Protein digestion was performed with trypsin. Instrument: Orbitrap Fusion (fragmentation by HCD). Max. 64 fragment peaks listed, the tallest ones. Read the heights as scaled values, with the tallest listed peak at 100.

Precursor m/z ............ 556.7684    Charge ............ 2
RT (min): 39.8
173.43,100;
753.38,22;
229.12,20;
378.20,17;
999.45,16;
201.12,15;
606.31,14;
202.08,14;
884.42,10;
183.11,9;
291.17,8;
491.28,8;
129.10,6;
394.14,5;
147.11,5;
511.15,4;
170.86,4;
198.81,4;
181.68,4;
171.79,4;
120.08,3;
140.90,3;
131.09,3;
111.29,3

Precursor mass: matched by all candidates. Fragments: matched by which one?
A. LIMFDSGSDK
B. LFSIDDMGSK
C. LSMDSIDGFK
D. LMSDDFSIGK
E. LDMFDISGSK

E - LDMFDISGSK. Counting the matched b and y ions gives 2 for A, 3 for B, 3 for C, 2 for D and 9 for E.

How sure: near certain
Marked peaks: imm F (120.08), y1-H2O+ (129.10), y1+ (147.11), a2+ (201.12), b2+ (229.12), y3+ (291.17), y4+ (378.20), int DMF (394.14), y5+ (491.28), y6+ (606.31), y7+ (753.38), y8+ (884.42), y9+ (999.45)